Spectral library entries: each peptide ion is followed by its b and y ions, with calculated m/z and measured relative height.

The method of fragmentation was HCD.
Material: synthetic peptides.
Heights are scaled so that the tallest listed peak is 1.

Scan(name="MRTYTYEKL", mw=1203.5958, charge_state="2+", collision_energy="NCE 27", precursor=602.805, mz_values=np.array([132.102,260.197,288.149,389.239,473.210,537.258,552.260,653.308,816.371,945.413,1073.508]), intensity_values=np.array([0.02,0.21,0.02,0.03,0.01,0.05,0.03,0.12,0.30,1.00,0.06]), label=["y1+","y2+","b2+","y3+","b7++","b8++","b4+","b5+","b6+","b7+","b8+"])

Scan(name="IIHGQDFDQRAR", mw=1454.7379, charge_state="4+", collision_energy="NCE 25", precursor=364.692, mz_values=np.array([175.119,182.621,246.156,265.662,323.175,332.674,364.234,396.709,410.531,448.225,454.223,463.722,518.252,530.316,546.763,549.314,615.292,664.341]), intensity_values=np.array([0.03,0.01,0.02,1.00,0.07,0.03,0.03,0.23,0.83,0.56,0.16,0.01,0.03,0.01,0.80,0.01,0.10,0.05]), label=["y1+","b3++","y2+","y4++","y5++","b6++","b3+","y6++","y10+++","y11+++","y7++","b8++","y8++","y4+","y9++","b5+","y10++","b6+"])

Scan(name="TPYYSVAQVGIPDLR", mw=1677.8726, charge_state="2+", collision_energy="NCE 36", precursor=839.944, mz_values=np.array([175.119,199.108,288.203,362.171,403.230,500.283,525.234,612.266,613.367,670.388,711.335,769.457,897.515,968.552,1067.621,1154.653,1317.716,1480.779]), intensity_values=np.array([0.15,0.17,1.00,0.22,0.02,0.16,0.06,0.04,0.03,0.20,0.02,0.16,0.13,0.38,0.14,0.34,0.22,0.11]), label=["y1+","b2+","y2+","b3+","y3+","y4+","b4+","b5+","y5+","y6+","b6+","y7+","y8+","y9+","y10+","y11+","y12+","y13+"])

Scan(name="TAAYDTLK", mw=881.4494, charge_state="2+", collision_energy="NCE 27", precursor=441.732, mz_values=np.array([147.113,173.092,244.129,260.197,355.690,361.245,391.208,476.271,639.335,710.372,781.409]), intensity_values=np.array([0.04,0.52,0.06,0.04,0.01,0.08,0.02,0.08,0.24,1.00,0.19]), label=["y1+","b2+","b3+","y2+","y6++","y3+","y7++","y4+","y5+","y6+","y7+"])

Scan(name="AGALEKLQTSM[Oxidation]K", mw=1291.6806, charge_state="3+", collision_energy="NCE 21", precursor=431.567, mz_values=np.array([129.066,147.113,200.103,313.187,381.180,406.237,426.236,490.758,547.300,570.325,573.795,582.818,610.286,611.329,683.409,723.371,851.466]), intensity_values=np.array([0.21,0.02,0.14,0.04,0.02,0.02,0.10,0.59,0.79,0.02,0.02,0.74,0.04,1.00,0.02,0.05,0.02]), label=["b2+","y1+","b3+","b4+","y3+","b8++","y7++","y8++","y9++","b6+","b11++","y10++","y5+","y11++","b7+","y6+","y7+"])

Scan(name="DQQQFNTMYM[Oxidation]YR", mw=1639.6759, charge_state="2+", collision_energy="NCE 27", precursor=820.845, mz_values=np.array([175.119,244.093,338.182,372.151,485.218,500.210,571.244,647.278,648.281,699.302,761.321,763.332,779.321,862.369,880.369,994.412,1141.480,1269.539,1397.598]), intensity_values=np.array([0.24,0.79,0.25,0.54,0.35,0.44,0.01,0.25,0.71,0.10,0.04,0.02,0.50,0.12,0.56,1.00,0.94,0.60,0.20]), label=["y1+","b2+","y2+","b3+","y3+","b4+","y8++","b5+","y4+","y10++","b6+","y11++","y5+","b7+","y6+","y7+","y8+","y9+","y10+"])

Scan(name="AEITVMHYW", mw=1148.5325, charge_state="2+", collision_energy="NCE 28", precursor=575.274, mz_values=np.array([201.087,205.097,314.171,368.160,415.219,418.692,475.234,505.219,514.287,636.260,735.328,782.387,836.376,945.450,949.460,1078.503]), intensity_values=np.array([0.96,0.21,0.14,0.14,0.10,0.03,0.08,0.26,0.02,0.36,0.38,0.03,1.00,0.10,0.64,0.02]), label=["b2+","y1+","b3+","y2+","b4+","y6++","y7++","y3+","b5+","y4+","y5+","b7+","y6+","b8+","y7+","y8+"])

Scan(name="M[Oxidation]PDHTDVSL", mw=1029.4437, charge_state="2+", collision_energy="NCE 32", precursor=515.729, mz_values=np.array([110.071,132.102,219.134,357.132,406.666,450.182,497.181,598.229,713.256,812.324,883.416,899.356]), intensity_values=np.array([0.04,0.70,1.00,0.56,0.09,0.09,0.12,0.06,0.85,0.52,0.05,0.15]), label=["imm(H)","y1+","y2+","b6++","b7++","b8++","b4+","b5+","b6+","b7+","y8+","b8+"])

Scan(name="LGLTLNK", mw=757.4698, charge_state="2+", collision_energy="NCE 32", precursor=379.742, mz_values=np.array([147.113,171.113,261.156,284.197,294.689,374.240,385.245,475.287,588.372,645.393]), intensity_values=np.array([0.16,0.40,1.00,0.03,0.01,0.43,0.06,0.60,0.23,0.96]), label=["y1+","b2+","y2+","b3+","y5++","y3+","b4+","y4+","y5+","y6+"])

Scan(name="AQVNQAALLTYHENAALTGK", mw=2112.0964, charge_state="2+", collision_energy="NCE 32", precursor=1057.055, mz_values=np.array([200.103,204.134,299.171,305.182,413.214,418.266,489.303,541.273,560.340,612.310,674.383,683.347,796.431,803.426,907.973,940.485,957.508,1103.548,1204.596,1317.680,1430.764,1501.801,1572.838,1624.808,1808.929,1814.940]), intensity_values=np.array([1.00,0.21,0.23,0.41,0.19,0.19,0.14,0.16,0.07,0.19,0.12,0.13,0.12,0.19,0.10,0.35,0.12,0.25,0.51,0.50,0.31,0.47,0.28,0.06,0.07,0.06]), label=["b2+","y2+","b3+","y3+","b4+","y4+","y5+","b5+","y6+","b6+","y7+","b7+","b8+","y8+","y17++","y9+","y18++","y10+","y11+","y12+","y13+","y14+","y15+","b15+","b17+","y17+"])

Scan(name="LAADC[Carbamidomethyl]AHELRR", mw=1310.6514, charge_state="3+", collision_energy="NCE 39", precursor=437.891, mz_values=np.array([175.119,185.128,222.656,355.706,391.225,444.304,471.240,528.754,564.272,573.347,599.791,710.406,781.443]), intensity_values=np.array([1.00,0.22,0.01,0.13,0.07,0.09,0.62,0.10,0.26,0.06,0.29,0.05,0.01]), label=["y1+","b2+","y3++","y5++","y6++","y3+","y7++","y8++","y9++","y4+","y10++","y5+","y6+"])

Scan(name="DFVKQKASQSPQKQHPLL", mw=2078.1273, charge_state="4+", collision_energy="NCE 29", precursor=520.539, mz_values=np.array([132.102,245.186,263.103,342.239,362.171,373.713,409.232,479.298,487.944,516.777,524.301,560.293,573.328,579.973,588.330,606.351,607.356,608.820,612.323,618.325,631.846,650.018,655.374,667.365,672.849,731.412,735.451,746.420,795.442,869.455,960.562]), intensity_values=np.array([0.10,0.06,0.21,0.33,0.04,0.01,0.06,0.02,0.02,0.14,0.03,0.09,0.18,1.00,0.02,0.47,0.06,0.02,0.09,0.05,0.13,0.09,0.03,0.15,0.03,0.02,0.04,0.02,0.03,0.02,0.02]), label=["y1+","y2+","b2+","y3+","b3+","b6++","b7++","y4+","y13+++","b9++","y9++","b10++","y15+++","b15+++","y10++","y16+++","y5+","b11++","b16+++","b5+","y11++","b17+++","y17+++","y12++","b12++","y13++","y6+","b6+","y14++","b15++","y8+"])

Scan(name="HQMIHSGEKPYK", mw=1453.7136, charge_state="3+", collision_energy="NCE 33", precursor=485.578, mz_values=np.array([147.113,266.125,324.158,367.674,397.165,407.229,460.706,473.243,510.249,524.753,535.324,595.305,647.308,659.335,721.388,808.420,920.404,945.479]), intensity_values=np.array([0.54,0.54,0.67,0.17,0.47,0.66,0.13,0.25,1.00,0.28,0.18,0.15,0.16,0.21,0.25,0.72,0.10,0.13]), label=["y1+","b2+","b5++","b6++","b3+","y3+","b8++","y8++","b4+","b9++","y4+","y10++","b5+","y11++","y6+","y7+","b8+","y8+"])

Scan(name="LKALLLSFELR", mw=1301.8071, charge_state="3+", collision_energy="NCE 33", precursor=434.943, mz_values=np.array([175.119,242.186,282.661,288.203,313.223,417.246,426.307,539.392,564.314,651.346,652.476,739.508,764.430,877.514]), intensity_values=np.array([0.19,0.06,0.05,0.50,0.07,0.46,0.23,0.29,0.46,1.00,0.05,0.02,0.11,0.02]), label=["y1+","b2+","y4++","y2+","b3+","y3+","b4+","b5+","y4+","y5+","b6+","b7+","y6+","y7+"])